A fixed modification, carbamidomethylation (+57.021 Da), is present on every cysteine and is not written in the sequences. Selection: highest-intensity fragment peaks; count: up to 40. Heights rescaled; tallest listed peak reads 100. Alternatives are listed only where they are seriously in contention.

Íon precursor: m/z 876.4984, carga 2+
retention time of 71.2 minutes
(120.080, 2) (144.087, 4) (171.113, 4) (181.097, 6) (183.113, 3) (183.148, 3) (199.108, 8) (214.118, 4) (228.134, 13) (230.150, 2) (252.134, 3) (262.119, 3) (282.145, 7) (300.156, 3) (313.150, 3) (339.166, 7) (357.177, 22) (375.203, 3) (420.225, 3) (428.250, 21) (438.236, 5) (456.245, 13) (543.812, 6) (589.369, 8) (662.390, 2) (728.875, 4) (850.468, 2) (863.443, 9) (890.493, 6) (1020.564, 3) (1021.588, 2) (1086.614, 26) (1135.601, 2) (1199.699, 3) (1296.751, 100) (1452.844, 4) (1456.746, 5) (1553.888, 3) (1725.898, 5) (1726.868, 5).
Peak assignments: 171.113: a2 | 181.097: b2-H2O | 199.108: b2 | 282.145: b3-H2O | 300.156: b3 | 339.166: b4-H2O | 357.177: b4 | 428.250: a5 | 438.236: b5-H2O | 456.245: b5 | 543.812: y10++ | 589.369: y5 | 890.493: y8 | 1086.614: y10 | 1199.699: y11 | 1296.751: y12 | 1452.844: y14 | 1553.888: y15
Proposed peptides:
- PTTGVPLPVSVDSLITR (prob. 0.99)
Modifications: none; Elemental formula: C78H134N20O25; Matched intensity: 75%; Backbone bonds with an ion: 8 of 16; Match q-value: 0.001; Observed mass: 1750.982 Da

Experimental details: Conditions of this sample: organism: Metallosphaera javensis; material: whole cells; treatment: none (host monoculture). The peptides result from digestion with trypsin. Spectra were recorded on Orbitrap Exploris 480 using HCD fragmentation.